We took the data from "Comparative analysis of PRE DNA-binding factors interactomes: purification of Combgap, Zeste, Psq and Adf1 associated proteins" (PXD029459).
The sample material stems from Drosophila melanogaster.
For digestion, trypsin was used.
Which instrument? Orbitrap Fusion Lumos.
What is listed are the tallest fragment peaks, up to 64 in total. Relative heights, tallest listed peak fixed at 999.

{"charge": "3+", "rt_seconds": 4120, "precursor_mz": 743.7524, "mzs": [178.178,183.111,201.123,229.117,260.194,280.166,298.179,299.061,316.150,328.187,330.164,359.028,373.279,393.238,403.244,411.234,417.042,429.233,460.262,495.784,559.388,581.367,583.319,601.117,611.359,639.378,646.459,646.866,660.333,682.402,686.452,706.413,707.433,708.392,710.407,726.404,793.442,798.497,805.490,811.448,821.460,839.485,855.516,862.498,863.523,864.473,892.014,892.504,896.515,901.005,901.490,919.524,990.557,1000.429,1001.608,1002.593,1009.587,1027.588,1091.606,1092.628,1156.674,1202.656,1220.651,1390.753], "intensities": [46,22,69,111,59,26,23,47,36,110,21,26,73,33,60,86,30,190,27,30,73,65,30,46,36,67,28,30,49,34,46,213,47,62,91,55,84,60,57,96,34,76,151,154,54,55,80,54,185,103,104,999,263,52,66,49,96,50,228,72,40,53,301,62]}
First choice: LDVTPLSLGIETAGGVM(ox)SVLIK (0.99)
PTMs: oxidation on M17; Molecular formula: C99H173N23O32S; Matched intensity: 61%; Bond coverage: 14 of 21; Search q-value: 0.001; Protein match: Heat shock 70 kDa protein cognate 4 (Hsc70-4, P11147); Protein positions: 394-415; Organism: Drosophila melanogaster; Specificity: one end was not made by the enzyme
Annotated peaks:
201.12  a2
229.12  b2
260.19  y2
316.15  int(DVT)
328.19  b3
373.28  y3
403.24  y7^2
429.23  b4
460.26  y9^2
495.78  y10^2
581.37  int(PLSLGI)
706.41  y6
708.39  b7-18
726.40  b7
805.49  y7
839.49  b8
862.50  y8
901.01  y18^2
919.52  y9
990.56  y10
1009.59  b10
1091.61  y11
1220.65  y12
1390.75  y14